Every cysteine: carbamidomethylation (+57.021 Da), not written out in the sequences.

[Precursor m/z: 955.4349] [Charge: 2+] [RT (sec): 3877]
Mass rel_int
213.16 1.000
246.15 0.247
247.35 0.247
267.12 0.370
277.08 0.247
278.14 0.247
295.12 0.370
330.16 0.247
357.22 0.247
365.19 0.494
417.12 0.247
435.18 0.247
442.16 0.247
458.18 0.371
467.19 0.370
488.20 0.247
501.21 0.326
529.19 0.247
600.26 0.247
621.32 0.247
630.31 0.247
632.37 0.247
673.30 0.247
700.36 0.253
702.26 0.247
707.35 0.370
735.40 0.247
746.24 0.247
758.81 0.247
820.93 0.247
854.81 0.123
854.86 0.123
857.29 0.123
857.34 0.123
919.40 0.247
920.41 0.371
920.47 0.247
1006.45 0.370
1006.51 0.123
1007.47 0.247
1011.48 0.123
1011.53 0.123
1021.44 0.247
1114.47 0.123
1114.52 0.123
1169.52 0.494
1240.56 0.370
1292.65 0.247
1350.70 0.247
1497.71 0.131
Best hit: LVYMYAYSPDNDLSMK
Confidence in the match: 0.90
Mods: none
Formula: C86H128N18O27S2
Monoisotopic mass: 1908.8638 Da
Precursor mass error: -4.5 ppm
Precursor neutral mass: 1908.855 Da
Assigned peaks: y3 at 365.19; y8 at 919.40; y9 at 1006.45; y10 at 1169.52; y11 at 1240.56; b2 at 213.16; internal PDND at 442.16; internal YMY at 458.18

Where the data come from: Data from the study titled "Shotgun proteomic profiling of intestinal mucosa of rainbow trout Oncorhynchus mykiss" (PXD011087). organism=Oncorhynchus mykiss. Sample details: material: posterior intestinal mucosa; treatment: Yersinia ruckeri biotype 2 (A7959-11) bath exposure; time: 3 days post exposure; extract: FASP tryptic digest. Cleavage enzyme: trypsin. Acquisition instrument: TripleTOF 5600.